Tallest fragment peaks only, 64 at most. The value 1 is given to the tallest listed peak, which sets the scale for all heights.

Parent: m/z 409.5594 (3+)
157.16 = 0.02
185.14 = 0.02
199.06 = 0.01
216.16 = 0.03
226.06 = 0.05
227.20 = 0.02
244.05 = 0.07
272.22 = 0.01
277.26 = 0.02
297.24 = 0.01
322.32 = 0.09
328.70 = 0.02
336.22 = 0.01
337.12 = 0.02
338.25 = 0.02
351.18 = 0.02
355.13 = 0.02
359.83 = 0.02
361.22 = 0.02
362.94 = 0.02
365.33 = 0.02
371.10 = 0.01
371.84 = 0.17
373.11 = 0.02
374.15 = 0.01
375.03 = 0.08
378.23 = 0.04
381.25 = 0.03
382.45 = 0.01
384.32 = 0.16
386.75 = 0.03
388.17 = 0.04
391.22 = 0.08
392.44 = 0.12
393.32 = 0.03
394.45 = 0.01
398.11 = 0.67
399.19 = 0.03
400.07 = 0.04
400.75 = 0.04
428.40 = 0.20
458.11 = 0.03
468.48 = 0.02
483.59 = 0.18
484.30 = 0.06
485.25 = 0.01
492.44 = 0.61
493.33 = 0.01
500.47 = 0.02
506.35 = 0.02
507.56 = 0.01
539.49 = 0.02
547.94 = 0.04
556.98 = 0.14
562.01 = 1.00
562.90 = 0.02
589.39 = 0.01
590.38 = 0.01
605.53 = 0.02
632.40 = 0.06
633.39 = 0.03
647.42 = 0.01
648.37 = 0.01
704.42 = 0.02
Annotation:
216.16  a(2)
226.06  b(2)-H2O
244.05  b(2)
322.32  y(2) or y(5)++
371.84  y(6)++ or y(9)+++
428.40  y(7)++
492.44  y(8)++
506.35  y(4)
556.98  y(9)++
Proposed sequence: NEQLVHLAFR (very high)
PTMs: none
Formula: C55H87N17O15
Error: -0.3 ppm
Matched intensity: 29%
Backbone bonds with an ion: 4 of 9
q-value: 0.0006
Residues the ladder does not order: L4-H6, L7-R10

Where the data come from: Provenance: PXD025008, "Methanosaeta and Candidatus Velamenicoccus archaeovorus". Digestion protease: trypsin. Acquired on LTQ Orbitrap Velos with CID. The fragment scans are low resolution (about ±0.5 m/z).